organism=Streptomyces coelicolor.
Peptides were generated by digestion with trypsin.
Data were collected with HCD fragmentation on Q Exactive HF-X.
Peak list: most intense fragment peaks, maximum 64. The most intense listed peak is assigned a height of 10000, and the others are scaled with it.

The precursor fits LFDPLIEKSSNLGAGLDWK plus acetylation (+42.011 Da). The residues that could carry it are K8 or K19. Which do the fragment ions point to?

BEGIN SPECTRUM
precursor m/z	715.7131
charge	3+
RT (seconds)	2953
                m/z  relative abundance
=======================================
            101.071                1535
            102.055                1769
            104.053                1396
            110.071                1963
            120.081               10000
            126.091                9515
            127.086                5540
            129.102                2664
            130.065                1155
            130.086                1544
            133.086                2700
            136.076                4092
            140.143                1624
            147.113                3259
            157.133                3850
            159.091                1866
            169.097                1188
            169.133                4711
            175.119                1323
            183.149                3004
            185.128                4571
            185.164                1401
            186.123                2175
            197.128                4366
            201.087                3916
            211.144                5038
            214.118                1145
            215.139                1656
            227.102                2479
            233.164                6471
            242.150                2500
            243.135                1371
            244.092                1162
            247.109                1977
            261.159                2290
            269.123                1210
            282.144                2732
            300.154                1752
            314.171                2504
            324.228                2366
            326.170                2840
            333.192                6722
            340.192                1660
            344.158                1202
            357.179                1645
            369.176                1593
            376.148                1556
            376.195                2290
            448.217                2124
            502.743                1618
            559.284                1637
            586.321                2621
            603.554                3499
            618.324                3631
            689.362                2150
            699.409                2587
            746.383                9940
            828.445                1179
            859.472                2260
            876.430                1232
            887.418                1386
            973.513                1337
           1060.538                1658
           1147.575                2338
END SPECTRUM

The modified residue is K8: LFDPLIEK(+42.01)SSNLGAGLDWK. Fits K8, not K19: y2 at 333.192, y5 at 618.324 and y7 at 746.383.

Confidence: 0.99
Annotated peaks: 147.11 is y1, 333.19 is y2, 448.22 is y3, 618.32 is y5, 689.36 is y6, 746.38 is y7, 859.47 is y8, 973.51 is y9, 1060.54 is y10, 1147.58 is y11, 261.16 is b2, 586.32 is b5, 699.41 is b6, 828.45 is b7, 129.10 is y1-H2O, 130.09 is y1-NH3, 233.16 is a2, 242.15 is LGA internal, 324.23 is PLI internal, 326.17 is DPL internal, 357.18 is AGLD internal, 102.06 is Imm-E, 120.08 is Imm-F, 126.09 is Imm-K(ac)-NH3, 159.09 is Imm-W